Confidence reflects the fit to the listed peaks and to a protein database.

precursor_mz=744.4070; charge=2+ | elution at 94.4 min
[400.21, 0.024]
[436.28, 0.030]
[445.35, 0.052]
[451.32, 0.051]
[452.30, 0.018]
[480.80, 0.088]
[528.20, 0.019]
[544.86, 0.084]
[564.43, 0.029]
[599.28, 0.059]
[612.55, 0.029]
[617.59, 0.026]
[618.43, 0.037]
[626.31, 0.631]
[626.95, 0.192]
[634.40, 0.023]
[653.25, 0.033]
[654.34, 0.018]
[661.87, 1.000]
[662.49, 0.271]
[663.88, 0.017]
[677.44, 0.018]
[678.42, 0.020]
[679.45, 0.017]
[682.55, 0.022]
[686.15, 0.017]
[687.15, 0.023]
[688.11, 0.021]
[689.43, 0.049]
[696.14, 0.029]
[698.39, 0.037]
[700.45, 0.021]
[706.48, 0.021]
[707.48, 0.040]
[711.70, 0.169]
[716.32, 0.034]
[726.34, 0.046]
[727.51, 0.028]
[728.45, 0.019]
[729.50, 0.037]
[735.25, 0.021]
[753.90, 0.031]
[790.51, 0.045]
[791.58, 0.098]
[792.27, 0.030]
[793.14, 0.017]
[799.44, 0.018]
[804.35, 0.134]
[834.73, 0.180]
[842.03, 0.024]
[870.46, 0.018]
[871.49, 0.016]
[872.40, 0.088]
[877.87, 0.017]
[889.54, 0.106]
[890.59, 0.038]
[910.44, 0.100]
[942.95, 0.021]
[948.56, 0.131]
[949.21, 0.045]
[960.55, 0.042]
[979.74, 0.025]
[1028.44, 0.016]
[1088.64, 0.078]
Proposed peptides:
  [TMTpro]-DVVATVAQYAF (0.90)
Modified residues: a TMTpro tag on the N-terminus
Chemical formula: C63[13C]7H107N13[15N]2O20
Monoisotopic mass: 1486.7992 Da
Bonds covered: 6 of 10
Taxon: Homo sapiens
Residues whose order the peaks leave open: D1-V3, Y9-F11
Identified fragments:
  400.21 y3
  599.28 y5
  698.39 y6
  618.43 b3
  689.43 b4
  790.51 b5
  889.54 b6
  960.55 b7
  1088.64 b8
  890.59 b6 13C

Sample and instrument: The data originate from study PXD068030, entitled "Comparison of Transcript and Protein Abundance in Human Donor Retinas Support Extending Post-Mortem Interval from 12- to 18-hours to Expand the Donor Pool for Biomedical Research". The sample derives from Homo sapiens. Conditions of this sample: material: retina (macular punch inferior to fovea); mixed in multiplex: post-mortem interval 12 h and 18 h, 7 donors; fraction: high pH fraction 27% acetonitrile. Digestion enzyme: trypsin. Peptides were fragmented with CID and the spectra were recorded on Orbitrap Eclipse. Low-resolution MS/MS; allow 0.5 m/z on fragment masses.